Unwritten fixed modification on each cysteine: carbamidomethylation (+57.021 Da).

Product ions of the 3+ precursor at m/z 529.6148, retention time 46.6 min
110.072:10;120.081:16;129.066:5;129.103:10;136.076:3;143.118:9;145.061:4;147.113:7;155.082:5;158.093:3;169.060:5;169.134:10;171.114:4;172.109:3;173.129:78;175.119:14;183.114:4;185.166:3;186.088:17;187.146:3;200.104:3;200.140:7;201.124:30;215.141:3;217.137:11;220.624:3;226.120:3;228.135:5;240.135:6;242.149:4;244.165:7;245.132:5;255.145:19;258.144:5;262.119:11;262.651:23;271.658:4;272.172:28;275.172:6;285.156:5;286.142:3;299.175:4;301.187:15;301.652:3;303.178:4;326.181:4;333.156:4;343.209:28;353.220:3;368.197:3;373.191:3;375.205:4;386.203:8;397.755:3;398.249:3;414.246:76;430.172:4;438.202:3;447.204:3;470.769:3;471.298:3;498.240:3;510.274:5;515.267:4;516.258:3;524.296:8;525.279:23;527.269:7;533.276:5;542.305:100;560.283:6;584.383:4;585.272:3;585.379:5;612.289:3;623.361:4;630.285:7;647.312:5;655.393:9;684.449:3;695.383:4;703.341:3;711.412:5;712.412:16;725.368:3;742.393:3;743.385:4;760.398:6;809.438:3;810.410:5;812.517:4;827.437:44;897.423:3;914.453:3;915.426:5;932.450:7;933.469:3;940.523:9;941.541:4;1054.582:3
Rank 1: SLGQFNLDGIQAAPR (confident, 99%)
PTMs: none; Formula: C69H111N21O22; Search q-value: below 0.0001; Order taken from the database: S1-L2
Fragment ions:
ion	m/z
imm F	120.081
internal LG-CO	143.118
y1-NH3	158.093
internal LG	171.114
y3^2	172.109
a2	173.129
y1	175.119
b2-H2O	183.114
internal GQ	186.088
internal QA	200.104
internal NL-CO	200.140
b2	201.124
internal NL	228.135
b3-H2O	240.135
internal IQ	242.149
y2-NH3	255.145
b3	258.144
internal FN	262.119
y5^2	271.658
y2	272.172
internal LDG	286.142
internal LGQ	299.175
y3-NH3	326.181
internal GQF	333.156
y3	343.209
b4-H2O	368.197
internal FNL	375.205
b4	386.203
y4	414.246
internal GQFN	447.204
y9^2	470.769
b5-H2O	515.267
y5-NH3	525.279
b5	533.276
y5	542.305
b6-NH3	630.285
b6	647.312
y6	655.393
y7-NH3	695.383
y7	712.412
b7-H2O	742.393
b7	760.398
y8-NH3	810.410
y8	827.437
b9-NH3	915.426
b9	932.450
y9	940.523
y9 M+1	941.541

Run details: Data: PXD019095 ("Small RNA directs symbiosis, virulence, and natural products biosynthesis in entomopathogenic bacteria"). Species of origin: Photorhabdus laumondii. Digestion of the proteins employed trypsin. Acquisition instrument: Q Exactive.